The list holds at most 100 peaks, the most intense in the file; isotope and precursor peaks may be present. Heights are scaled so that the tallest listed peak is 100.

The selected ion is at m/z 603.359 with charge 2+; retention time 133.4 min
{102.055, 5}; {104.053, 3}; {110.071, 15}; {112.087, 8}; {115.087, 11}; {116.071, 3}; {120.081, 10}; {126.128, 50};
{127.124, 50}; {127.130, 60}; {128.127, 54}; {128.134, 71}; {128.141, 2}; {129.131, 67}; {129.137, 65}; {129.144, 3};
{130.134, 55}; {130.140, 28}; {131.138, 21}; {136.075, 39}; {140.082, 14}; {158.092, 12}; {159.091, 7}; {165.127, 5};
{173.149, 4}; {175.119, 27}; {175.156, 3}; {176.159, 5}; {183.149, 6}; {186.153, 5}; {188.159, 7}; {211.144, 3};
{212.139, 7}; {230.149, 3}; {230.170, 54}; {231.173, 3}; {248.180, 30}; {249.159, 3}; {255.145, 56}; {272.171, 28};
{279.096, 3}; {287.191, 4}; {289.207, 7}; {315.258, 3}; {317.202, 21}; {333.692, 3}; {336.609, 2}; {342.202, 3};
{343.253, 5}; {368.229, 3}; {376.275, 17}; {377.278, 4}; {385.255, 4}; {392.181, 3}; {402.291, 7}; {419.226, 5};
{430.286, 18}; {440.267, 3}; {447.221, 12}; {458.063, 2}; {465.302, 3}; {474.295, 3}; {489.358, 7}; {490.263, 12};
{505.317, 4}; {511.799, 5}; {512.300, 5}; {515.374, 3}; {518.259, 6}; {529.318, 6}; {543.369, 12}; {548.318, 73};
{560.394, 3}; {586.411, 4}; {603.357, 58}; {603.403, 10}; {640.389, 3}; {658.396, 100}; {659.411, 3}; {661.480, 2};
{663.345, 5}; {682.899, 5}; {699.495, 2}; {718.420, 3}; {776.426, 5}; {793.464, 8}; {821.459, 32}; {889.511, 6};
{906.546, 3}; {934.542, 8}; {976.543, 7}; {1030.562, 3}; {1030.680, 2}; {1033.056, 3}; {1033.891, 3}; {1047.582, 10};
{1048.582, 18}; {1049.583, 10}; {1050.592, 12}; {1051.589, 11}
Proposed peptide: (+229.16)-SLLDYLPR
Certainty: secure
PTMs: a TMT 6/10/11-plex tag on the N-terminus
Molecular formula: C53[13C]4H93N12[15N]O15
Theoretical neutral mass: 1204.7019 Da
Intensity explained: 76%
Source protein: SEC24 homolog C, COPII coat complex component (Sec24c, G3X972)
Protein positions: 531-538
Neutral mass: 1204.703 Da
Residues whose order the peaks leave open: none
Annotated peaks: 658.396 -> b4, 548.318 -> y4, 128.134 -> reporter ion, 129.131 -> reporter ion, 129.137 -> reporter ion, 127.130 -> reporter ion, 603.357 -> p^2, 255.145 -> y2-17, 130.134 -> reporter ion, 128.127 -> reporter ion, 230.170 -> whole tag, 126.128 -> reporter ion, 127.124 -> reporter ion, 136.075 -> Y immonium, 821.459 -> b5, 272.171 -> y2, 130.140 -> reporter ion, 175.119 -> y1, 317.202 -> b1, 131.138 -> reporter ion, 430.286 -> b2, 543.369 -> b3, 158.092 -> y1-17, 793.464 -> a5, 934.542 -> b6, 112.087 -> R-17 immonium, 289.207 -> a1, 402.291 -> a2, 183.149 -> LP-28 internal, 889.511 -> y7, 663.345 -> y5, 776.426 -> y6, 385.255 -> y3, 392.181 -> LDY internal, 368.229 -> y3-17, 211.144 -> LP internal, 342.202 -> LLD internal, 231.173 -> whole tag iso1, 515.374 -> a3, 279.096 -> DY internal, 640.389 -> b4-18, 906.546 -> a6, 129.144 -> reporter ion, 128.141 -> reporter ion

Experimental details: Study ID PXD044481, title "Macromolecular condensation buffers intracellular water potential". Sample species: Mus musculus. The sample: material: primary lung fibroblasts; tmt channels: control, hypoosmotic, hyperosmotic, low temperature, high temperature (duplicates) mixed in one run. Digestion: trypsin. The instrument was Q Exactive, and the fragmentation method was HCD.